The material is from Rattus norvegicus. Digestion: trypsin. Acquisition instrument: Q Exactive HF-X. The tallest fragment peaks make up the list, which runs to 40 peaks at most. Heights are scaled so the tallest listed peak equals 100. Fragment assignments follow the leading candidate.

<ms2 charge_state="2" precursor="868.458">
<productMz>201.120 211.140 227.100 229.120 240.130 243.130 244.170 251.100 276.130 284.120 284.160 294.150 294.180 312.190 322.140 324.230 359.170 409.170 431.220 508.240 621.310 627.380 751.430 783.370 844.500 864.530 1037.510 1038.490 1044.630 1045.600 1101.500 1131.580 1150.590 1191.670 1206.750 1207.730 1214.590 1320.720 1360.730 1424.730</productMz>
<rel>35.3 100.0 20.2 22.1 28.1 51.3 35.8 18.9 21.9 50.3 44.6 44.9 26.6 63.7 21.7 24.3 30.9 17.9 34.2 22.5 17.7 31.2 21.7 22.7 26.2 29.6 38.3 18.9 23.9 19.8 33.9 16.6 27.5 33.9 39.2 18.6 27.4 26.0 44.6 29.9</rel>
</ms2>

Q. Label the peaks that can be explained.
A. 294.150 = y2 +M[Oxidation]K; 409.170 = y3 +D; 508.240 = y4 +V; 783.370 = y6 +FQ; 1101.500 = y9 +GNF; 1214.590 = y10 +I; 1424.730 = y12 +PI; 312.190 = b3 +TPL; 1037.510 = y9-CH4SO; 1150.590 = y10-CH4SO; 1360.730 = y12-CH4SO; 294.180 = b3-H2O; 324.230 = internal-LPI

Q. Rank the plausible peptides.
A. TPLPIIGNFFQVDM[Oxidation]K - 99%

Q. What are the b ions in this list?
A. b3.

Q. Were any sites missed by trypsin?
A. The peptide contains none.

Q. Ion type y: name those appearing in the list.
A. y2, y3, y4, y6, y9, y10 and y12.

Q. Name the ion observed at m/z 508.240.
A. The peak at m/z 508.240 comes from y4, that is, the last 4 residues (VDMK), charge 1+.